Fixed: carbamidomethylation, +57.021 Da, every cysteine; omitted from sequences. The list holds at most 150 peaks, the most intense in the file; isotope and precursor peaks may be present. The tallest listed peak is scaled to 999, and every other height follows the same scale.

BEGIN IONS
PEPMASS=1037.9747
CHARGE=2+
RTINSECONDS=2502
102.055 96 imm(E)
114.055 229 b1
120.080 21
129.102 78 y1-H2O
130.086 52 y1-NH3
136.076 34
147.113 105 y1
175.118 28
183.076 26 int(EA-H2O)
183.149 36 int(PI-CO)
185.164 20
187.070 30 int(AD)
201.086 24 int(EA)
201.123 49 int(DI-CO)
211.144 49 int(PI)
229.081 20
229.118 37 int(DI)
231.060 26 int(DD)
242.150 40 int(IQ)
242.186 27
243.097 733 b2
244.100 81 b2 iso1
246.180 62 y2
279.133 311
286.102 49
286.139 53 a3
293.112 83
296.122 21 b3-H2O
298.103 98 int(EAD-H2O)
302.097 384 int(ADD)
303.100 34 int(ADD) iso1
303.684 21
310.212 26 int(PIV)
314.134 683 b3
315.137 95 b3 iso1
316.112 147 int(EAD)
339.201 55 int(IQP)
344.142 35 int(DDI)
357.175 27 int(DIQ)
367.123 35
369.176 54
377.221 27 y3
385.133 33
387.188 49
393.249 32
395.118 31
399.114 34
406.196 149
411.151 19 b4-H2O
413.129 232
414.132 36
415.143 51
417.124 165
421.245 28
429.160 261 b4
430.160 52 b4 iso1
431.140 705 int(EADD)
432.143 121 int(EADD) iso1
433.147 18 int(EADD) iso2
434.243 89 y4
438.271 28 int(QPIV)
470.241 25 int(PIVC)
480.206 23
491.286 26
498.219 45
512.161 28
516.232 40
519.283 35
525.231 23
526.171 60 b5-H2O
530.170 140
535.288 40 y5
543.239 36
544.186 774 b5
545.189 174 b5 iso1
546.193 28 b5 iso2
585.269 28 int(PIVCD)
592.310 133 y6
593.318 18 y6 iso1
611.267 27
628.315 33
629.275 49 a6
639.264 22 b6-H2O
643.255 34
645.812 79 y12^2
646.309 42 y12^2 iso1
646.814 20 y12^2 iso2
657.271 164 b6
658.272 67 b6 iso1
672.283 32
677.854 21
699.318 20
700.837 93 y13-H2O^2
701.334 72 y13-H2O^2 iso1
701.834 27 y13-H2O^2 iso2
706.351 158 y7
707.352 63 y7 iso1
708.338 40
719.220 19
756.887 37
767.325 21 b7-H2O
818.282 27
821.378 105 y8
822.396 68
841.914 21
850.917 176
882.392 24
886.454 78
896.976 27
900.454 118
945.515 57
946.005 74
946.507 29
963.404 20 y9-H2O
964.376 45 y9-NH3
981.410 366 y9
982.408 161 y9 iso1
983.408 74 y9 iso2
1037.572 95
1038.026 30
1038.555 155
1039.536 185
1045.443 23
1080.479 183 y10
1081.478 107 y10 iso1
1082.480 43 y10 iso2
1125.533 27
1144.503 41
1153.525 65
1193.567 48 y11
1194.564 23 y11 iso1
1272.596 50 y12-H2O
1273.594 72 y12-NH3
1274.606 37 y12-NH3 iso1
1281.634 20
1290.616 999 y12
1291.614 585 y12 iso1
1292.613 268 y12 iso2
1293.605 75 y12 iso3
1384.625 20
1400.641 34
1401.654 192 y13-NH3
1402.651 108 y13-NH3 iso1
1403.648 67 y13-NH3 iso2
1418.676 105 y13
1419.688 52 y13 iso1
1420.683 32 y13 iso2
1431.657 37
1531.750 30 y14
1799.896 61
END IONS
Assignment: [Acetyl]-AEADDIQPIVCDNGTGMVK - high
PTMs: acetylation on the N-terminus; Error: +0.1 ppm; Share of listed intensity explained: 74%; Bonds covered: 18 of 18; Neutral mass: 2073.935 Da

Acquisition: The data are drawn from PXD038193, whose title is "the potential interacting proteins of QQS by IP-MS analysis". Organism of origin: Arabidopsis thaliana. Recorded for this sample: material: anthers; time: flower stage 12-15; genotype: QQS overexpression (35S:QQS-Flag); extract: anti-FLAG immunoprecipitation. Proteins were subjected to digestion with trypsin. The peptide ions were fragmented by HCD; the mass spectrometer was LTQ.